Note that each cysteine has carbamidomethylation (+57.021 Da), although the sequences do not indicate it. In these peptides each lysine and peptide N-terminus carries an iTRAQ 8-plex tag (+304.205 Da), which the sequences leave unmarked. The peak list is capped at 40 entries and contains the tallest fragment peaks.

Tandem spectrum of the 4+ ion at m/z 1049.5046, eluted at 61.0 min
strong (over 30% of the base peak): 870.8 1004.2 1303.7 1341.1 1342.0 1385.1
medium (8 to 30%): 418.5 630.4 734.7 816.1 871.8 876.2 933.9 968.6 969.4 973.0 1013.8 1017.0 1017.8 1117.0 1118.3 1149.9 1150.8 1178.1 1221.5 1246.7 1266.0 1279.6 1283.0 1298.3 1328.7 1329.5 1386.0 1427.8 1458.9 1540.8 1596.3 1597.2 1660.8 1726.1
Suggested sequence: NTLQADAAHLESGQPVQCESDVIM[Oxidation]YIQECEGLIR
Match probability: 60%
Interpreted peaks: 734.7 -> b11 2+, 870.8 -> b14 2+, 876.2 -> y7, 1004.2 -> y8, 1221.5 -> b20 2+, 1283.0 -> y21-H2O 2+, 1385.1 -> b23 2+, 1596.3 -> b26 2+, 1660.8 -> b27 2+

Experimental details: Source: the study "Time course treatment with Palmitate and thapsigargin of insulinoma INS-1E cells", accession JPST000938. The biological material was derived from Rattus rattus. Experimental condition: material: INS-1E insulinoma cells; strain: INS-1E. Enzyme used for proteolysis: trypsin. Instrument: LTQ Orbitrap Velos, CID. Fragments were measured at unit resolution, so match them within 0.5 m/z.